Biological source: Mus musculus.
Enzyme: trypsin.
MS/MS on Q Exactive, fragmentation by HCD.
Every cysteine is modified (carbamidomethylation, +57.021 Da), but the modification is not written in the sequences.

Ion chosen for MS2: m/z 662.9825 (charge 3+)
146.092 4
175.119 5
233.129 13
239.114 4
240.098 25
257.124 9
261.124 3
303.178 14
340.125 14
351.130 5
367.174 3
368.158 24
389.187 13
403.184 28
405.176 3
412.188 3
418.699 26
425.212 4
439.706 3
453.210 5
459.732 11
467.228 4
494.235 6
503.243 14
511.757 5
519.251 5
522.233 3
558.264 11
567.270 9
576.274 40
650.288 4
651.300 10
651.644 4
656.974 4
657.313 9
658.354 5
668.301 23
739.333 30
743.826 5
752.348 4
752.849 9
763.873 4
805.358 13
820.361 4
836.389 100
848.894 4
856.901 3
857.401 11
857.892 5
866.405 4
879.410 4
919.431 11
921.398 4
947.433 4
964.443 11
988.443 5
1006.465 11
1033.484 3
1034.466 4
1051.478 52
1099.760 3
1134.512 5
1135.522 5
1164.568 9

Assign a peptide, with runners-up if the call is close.
QQQVSDHISQPYGSEQR [99%]

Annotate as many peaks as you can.
* 836.389 = y7
* 1051.478 = y9
* 576.274 = y5
* 739.333 = y6
* 403.184 = b7-18^2+
* 418.699 = y7^2+
* 240.098 = b2-17
* 368.158 = b3-17
* 668.301 = b6-18
* 303.178 = y2
* 503.243 = b9-18^2+
* 340.125 = SDH internal
* 805.358 = b7-18
* 233.129 = PY-28 internal
* 964.443 = y8
* 1006.465 = b9-17
* 857.401 = y15-17^2+
* 558.264 = y5-18
* 919.431 = b8-17
* 567.270 = b10-18^2+
* 257.124 = b2
* 657.313 = precursor-17^3+
* 1164.568 = y10
* 1135.522 = b10-17 13C
* 1134.512 = b10-17
* 453.210 = SDHI internal
* 743.826 = y13-17^2+
* 175.119 = y1
* 519.251 = y4
* 947.433 = y8-17
* 239.114 = b2-18
* 1034.466 = y9-17
* 467.228 = b4-17
* 752.348 = y13^2+
* 656.974 = precursor-18^3+
* 405.176 = PYGS internal
* 856.901 = y15-18^2+
* 412.188 = b7^2+
* 367.174 = b3-18
* 261.124 = PY internal

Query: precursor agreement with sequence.
The calculated m/z is 662.9803, so the error is +3.3 ppm.

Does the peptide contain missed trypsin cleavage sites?
Missed cleavages: none.